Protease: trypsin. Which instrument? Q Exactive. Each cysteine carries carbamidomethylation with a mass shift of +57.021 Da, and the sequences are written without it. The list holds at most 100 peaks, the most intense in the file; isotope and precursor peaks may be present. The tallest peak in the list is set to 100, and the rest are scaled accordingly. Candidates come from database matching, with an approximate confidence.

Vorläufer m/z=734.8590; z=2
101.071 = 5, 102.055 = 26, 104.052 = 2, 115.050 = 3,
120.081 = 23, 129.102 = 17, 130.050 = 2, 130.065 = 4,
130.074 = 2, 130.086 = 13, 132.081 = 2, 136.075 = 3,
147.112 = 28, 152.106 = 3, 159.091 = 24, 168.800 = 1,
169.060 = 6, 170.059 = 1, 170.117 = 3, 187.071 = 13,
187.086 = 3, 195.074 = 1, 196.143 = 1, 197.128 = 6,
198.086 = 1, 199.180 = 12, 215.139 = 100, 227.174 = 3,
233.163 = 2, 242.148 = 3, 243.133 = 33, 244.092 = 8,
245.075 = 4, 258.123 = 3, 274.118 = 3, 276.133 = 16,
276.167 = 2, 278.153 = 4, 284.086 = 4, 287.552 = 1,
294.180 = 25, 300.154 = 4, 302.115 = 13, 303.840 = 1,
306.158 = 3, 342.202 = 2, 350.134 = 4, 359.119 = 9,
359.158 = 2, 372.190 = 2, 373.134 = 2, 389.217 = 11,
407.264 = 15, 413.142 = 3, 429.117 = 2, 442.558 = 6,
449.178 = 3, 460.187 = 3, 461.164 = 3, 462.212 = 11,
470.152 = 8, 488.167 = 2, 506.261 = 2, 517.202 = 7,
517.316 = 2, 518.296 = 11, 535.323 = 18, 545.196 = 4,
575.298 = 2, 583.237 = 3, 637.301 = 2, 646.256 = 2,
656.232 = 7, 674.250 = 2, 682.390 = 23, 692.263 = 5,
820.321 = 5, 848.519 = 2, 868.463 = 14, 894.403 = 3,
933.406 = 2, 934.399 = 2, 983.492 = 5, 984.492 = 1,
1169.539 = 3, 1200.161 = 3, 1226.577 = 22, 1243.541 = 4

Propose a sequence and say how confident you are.
- LEGGEDWFQLFK, secure

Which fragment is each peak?
147.112 = y1+ | 294.180 = y2+ | 407.264 = y3+ | 535.323 = y4+ | 682.390 = y5+ | 868.463 = y6+ | 983.492 = y7+ | 1226.577 = y10+ | 243.133 = b2+ | 300.154 = b3+ | 934.399 = b8+ | 129.102 = y1-H2O+ | 130.086 = y1-NH3+ | 518.296 = y4-NH3+ | 583.237 = b6-H2O+ | 215.139 = a2+ | 115.050 = int. GG | 169.060 = int. EG-H2O | 187.071 = int. EG | 242.148 = int. QL | 244.092 = int. EGG | 245.075 = int. ED | 276.133 = int. FQ | 359.119 = int. GGED | 373.134 = int. EGGE | 389.217 = int. FQL | 449.178 = int. DWF | 462.212 = int. WFQ | 575.298 = int. WFQL | 101.071 = Imm-Q | 102.055 = Imm-E | 120.081 = Imm-F | 159.091 = Imm-W | 984.492 = y7+ isotope

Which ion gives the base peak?
mz=215.139; ion=a2+; description=the first 2 residues (LE), charge 1+, minus CO

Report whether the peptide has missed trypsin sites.
No site was missed.